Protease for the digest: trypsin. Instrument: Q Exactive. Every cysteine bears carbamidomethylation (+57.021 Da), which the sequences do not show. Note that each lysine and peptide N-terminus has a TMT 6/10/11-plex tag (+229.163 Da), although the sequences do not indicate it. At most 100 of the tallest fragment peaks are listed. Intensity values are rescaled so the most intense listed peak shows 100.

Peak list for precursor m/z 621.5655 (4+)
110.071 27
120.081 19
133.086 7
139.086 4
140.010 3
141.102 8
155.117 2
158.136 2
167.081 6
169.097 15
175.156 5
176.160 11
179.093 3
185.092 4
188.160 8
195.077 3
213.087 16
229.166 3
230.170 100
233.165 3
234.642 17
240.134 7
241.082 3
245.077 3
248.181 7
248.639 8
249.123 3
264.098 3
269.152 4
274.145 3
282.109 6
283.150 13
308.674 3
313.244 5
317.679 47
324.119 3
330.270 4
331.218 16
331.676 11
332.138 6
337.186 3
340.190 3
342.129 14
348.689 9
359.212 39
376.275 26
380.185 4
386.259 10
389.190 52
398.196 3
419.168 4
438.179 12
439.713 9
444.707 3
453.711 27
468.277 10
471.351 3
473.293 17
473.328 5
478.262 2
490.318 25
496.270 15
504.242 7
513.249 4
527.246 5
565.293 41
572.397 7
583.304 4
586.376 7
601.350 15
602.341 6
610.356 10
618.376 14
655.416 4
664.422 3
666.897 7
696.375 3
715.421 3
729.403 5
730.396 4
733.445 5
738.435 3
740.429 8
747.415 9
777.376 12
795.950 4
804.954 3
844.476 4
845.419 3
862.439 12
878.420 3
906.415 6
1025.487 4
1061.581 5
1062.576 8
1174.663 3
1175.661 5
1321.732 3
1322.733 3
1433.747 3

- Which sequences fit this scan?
    EHS(ph)PDEFIKDEQNK [0.99]

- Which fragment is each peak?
  376.275 [y1]; 490.318 [y2]; 618.376 [y3]; 747.415 [y4]; 862.439 [y5]; 610.356 [y6^2]; 666.897 [y7^2]; 740.429 [y8^2]; 804.954 [y9^2]; 359.212 [b1]; 496.270 [b2]; 248.639 [b2^2]; 332.138 [b3^2]; 438.179 [b5^2]; 473.293 [y2-17]; 601.350 [y3-17]; 729.403 [y4-18]; 730.396 [y4-17]; 845.419 [y5-17]; 795.950 [y9-18^2]; 478.262 [b2-18]; 565.293 [b3-98]; 283.150 [b3-98^2]; 331.676 [b4-98^2]; 777.376 [b5-98]; 389.190 [b5-98^2]; 906.415 [b6-98]; 453.711 [b6-98^2]; 527.246 [b7-98^2]; 331.218 [a1]; 468.277 [a2]; 185.092 [internal PD-28]; 213.087 [internal PD]; 245.077 [internal DE]; 324.119 [internal PDE-18]; 342.129 [internal PDE]; 471.351 [internal IK]; 586.376 [internal IKD]; 715.421 [internal IKDE]; 733.445 [internal FIKD]; 110.071 [H immonium]; 120.081 [F immonium]; 230.170 [tag ion]

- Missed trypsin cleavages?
  1 in total, after K9.

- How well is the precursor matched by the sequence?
  The error is -0.8 ppm, given a calculated m/z of 621.5660.

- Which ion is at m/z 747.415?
  The annotation at m/z 747.415 is y4, which stands for the last 4 residues (EQNK), charge 1+.

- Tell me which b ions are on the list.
  b1, b2, b3 and b5.